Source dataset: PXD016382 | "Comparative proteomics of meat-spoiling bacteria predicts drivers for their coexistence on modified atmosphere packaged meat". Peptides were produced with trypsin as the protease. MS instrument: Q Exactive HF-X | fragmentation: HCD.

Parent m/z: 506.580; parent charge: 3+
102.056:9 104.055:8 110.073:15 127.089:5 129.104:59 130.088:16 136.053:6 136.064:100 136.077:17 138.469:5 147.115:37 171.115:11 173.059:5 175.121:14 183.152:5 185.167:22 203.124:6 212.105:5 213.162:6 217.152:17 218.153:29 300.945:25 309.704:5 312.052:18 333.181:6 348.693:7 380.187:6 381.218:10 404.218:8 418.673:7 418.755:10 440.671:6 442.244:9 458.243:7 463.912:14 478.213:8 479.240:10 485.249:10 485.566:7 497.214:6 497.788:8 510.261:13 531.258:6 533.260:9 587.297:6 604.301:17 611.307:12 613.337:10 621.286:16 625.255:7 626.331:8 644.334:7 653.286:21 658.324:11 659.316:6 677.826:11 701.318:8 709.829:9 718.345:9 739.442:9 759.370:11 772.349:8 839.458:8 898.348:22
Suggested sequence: VIRDEM[Oxidation]M[Oxidation]TEYAK
Estimated probability: 99%
Runners-up: none
Calculated monoisotopic mass: 1516.6902 Da
Bond coverage: 8 of 11
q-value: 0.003
Protein match: Ribonuclease HII (rnhB, A0A1D2LY78)
Precursor neutral mass: 1516.718 Da
Residues whose order the peaks leave open: R3-E5
Peaks accounted for: 129.104 y1-H2O, 147.115 y1, 218.153 y2, 185.167 a2, 653.286 y10^2, 136.077 imm Y, 621.286 y10-CH4SO^2, 130.088 y1-NH3, 510.261 y4, 611.307 y5, 677.826 y11-CH4SO^2, 381.218 y3, 613.337 b5, 102.056 imm E, 709.829 y11^2, 701.318 y11-NH3^2, 104.055 imm M, 213.162 b2